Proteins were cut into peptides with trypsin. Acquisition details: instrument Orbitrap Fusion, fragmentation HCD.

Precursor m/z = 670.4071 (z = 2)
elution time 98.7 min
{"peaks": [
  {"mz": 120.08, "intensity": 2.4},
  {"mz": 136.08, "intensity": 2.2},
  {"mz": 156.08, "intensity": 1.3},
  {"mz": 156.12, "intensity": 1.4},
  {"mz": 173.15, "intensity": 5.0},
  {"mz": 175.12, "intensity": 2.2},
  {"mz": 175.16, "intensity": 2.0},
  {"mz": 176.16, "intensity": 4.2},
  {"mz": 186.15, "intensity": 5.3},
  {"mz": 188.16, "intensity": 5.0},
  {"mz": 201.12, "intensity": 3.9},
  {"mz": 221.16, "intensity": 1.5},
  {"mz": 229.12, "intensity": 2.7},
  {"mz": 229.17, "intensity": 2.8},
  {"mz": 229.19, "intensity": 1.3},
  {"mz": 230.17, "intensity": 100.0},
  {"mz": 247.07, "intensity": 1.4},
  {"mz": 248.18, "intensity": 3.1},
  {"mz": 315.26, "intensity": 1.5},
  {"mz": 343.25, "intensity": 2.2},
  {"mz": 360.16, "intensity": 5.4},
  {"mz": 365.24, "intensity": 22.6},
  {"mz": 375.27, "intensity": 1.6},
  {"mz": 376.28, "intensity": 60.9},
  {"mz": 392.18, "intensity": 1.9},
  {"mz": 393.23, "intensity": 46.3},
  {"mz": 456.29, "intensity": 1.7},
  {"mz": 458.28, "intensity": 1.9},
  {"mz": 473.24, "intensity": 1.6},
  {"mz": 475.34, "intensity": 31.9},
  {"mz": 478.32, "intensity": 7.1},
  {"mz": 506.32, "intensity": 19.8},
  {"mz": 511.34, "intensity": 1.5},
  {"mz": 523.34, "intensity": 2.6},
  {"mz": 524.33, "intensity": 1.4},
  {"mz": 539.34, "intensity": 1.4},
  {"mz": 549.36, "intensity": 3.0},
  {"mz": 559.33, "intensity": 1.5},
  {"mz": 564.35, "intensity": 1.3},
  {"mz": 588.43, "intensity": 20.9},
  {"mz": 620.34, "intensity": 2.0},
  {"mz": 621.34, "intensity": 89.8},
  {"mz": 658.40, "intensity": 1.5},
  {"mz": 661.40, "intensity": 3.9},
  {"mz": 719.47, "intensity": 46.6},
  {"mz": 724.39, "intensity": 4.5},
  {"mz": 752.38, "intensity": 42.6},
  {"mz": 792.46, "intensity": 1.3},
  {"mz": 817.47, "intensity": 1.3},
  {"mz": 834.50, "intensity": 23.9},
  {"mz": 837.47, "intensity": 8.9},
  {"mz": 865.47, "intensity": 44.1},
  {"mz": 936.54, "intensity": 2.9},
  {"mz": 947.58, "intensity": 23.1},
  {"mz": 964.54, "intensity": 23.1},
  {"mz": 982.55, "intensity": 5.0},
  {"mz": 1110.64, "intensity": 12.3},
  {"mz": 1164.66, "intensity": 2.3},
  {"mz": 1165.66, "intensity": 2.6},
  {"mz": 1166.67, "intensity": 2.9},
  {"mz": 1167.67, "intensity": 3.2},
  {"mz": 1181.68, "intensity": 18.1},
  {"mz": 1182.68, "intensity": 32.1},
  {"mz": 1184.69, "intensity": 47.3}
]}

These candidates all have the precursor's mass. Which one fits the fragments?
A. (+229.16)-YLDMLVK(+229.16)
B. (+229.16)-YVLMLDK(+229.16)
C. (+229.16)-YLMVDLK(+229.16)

Result: A, (+229.16)-YLDMLVK(+229.16).

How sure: firm, 99%
Marked peaks: imm Y = 136.08 | int. LD-CO = 201.12 | int. LD = 229.12 | cleaved tag = 230.17 | int. DM = 247.07 | int. LDM = 360.16 | a1 = 365.24 | y1 = 376.28 | b1 = 393.23 | int. LDML = 473.24 | y2 = 475.34 | a2 = 478.32 | b2 = 506.32 | y3 = 588.43 | b3 = 621.34 | precursor-H2O 2+ = 661.40 | y4 = 719.47 | a4 = 724.39 | b4 = 752.38 | y5-NH3 = 817.47 | y5 = 834.50 | a5 = 837.47 | b5 = 865.47 | a6 = 936.54 | y6 = 947.58 | b6 = 964.54